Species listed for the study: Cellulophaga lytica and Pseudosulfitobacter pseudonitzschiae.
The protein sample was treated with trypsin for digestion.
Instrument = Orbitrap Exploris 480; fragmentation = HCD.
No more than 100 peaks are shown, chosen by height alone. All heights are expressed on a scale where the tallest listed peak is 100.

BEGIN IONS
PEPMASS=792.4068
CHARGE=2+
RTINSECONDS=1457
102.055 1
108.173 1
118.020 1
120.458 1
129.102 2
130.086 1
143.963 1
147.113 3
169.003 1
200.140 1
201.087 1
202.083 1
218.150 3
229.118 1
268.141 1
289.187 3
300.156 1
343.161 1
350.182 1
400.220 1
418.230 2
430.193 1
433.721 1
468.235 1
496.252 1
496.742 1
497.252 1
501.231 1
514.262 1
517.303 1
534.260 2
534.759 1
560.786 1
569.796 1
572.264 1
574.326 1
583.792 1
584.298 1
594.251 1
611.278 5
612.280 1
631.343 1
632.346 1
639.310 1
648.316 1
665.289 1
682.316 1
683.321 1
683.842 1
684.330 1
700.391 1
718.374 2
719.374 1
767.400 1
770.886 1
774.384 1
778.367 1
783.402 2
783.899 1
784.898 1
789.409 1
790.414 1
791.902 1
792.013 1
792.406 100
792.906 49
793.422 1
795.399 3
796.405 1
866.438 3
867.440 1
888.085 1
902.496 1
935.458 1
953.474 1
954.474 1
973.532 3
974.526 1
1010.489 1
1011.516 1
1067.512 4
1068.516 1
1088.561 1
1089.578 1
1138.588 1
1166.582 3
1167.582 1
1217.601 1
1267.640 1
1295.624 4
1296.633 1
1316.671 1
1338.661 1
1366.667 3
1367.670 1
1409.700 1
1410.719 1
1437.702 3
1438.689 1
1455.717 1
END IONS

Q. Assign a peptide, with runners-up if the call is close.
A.
1. [-17.0265]-QRVEDALASGGVEAAK [near certain, 99%]

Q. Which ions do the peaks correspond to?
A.
imm E	102.055
y1-H2O	129.102
y1-NH3	130.086
y1	147.113
y2-H2O	200.140
int(EA)	201.087
int(SGG)	202.083
y2	218.150
int(VE)	229.118
b2	268.141
y3	289.187
int(DAL)	300.156
int(GGVE)	343.161
b3-NH3	350.182
y4-H2O	400.220
y4	418.230
b8 2+	433.721
b9-H2O 2+	468.235
b4	496.252
b10-H2O 2+	496.742
b4 13C	497.252
y5	517.303
b11 2+	534.260
b11 2+ 13C	534.759
y6	574.326
b12 2+	583.792
b12 2+ 13C	584.298
b5-NH3	594.251
b5	611.278
b5 13C	612.280
y7	631.343
y7 13C	632.346
b13-H2O 2+	639.310
b13 2+	648.316
b6-NH3	665.289
b6	682.316
b6 13C	683.321
y8	718.374
y8 13C	719.374
a7	767.400
b7-NH3	778.367
parent-H2O 2+	783.402
parent-H2O 2+ 13C	783.899
y9	789.409
y9 13C	790.414
parent 2+	792.406
parent 2+ 13C	792.906
b7	795.399
b7 13C	796.405
b8	866.438
b8 13C	867.440
y10	902.496
b9-H2O	935.458
b9	953.474
b9 13C	954.474
y11	973.532
b10	1010.489
b11	1067.512
b11 13C	1068.516
y12	1088.561
a12	1138.588
b12	1166.582
b12 13C	1167.582
y13	1217.601
b13	1295.624
b13 13C	1296.633
y14	1316.671
a14	1338.661
b14	1366.667
b14 13C	1367.670
a15	1409.700
b15	1437.702

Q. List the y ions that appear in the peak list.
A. y1, y2, y3, y4, y5, y6, y7, y8, y9, y10, y11, y12, y13 and y14.

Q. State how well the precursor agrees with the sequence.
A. The calculated m/z comes out at 792.4048, for an error of +2.5 ppm.

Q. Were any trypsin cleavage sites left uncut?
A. 1; cleavage was missed after R2.

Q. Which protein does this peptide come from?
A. MotA/TolQ/ExbB proton channel (Celly_1826, F0RC15, Cellulophaga lytica), residues 88 to 103.